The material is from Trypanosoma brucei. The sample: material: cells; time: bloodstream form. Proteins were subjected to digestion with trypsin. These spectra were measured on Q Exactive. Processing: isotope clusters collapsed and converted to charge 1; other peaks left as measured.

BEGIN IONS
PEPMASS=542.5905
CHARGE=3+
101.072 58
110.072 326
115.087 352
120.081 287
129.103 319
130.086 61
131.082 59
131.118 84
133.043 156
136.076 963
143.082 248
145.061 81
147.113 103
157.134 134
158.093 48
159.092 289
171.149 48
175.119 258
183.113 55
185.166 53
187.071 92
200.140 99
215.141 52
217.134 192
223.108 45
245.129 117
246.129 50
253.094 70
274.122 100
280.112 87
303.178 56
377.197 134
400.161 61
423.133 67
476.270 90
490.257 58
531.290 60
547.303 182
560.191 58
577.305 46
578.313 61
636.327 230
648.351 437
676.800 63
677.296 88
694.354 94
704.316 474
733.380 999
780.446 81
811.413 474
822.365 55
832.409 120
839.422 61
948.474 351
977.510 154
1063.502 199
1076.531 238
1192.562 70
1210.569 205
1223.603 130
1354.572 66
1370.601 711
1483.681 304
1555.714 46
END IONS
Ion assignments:
175.119  y1
377.197  y3
476.270  y4
547.303  y5
648.351  y6
811.413  y7
948.474  y8
1063.502  y9
1210.569  y10
1370.601  y11
1483.681  y12
143.082  b2
158.093  y1-NH3
1192.562  y10-H2O
676.800  y11-H2O++
677.296  y11-NH3++
115.087  a2
246.129  int(LC[+57.0215]-CO)
253.094  int(DH)
274.122  int(LC[+57.0215])
400.161  int(FDH)
423.133  int(C[+57.0215]FD)
560.191  int(C[+57.0215]FDH)
110.072  imm H
120.081  imm F
133.043  imm C(cam)
136.076  imm Y
Candidates, best first: {"AALC[+57.0215]FDHYTAVMAR": "99%"}
Modifications: carbamidomethylation on C4
Calculated mass: 1624.7490 Da
Error: +0.4 ppm
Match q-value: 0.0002
Protein match: Ribose 5-phosphate isomerase, putative (Tb11.01.0700, Q384D1)
Observed mass: 1624.750 Da
Order taken from the database: M12-A13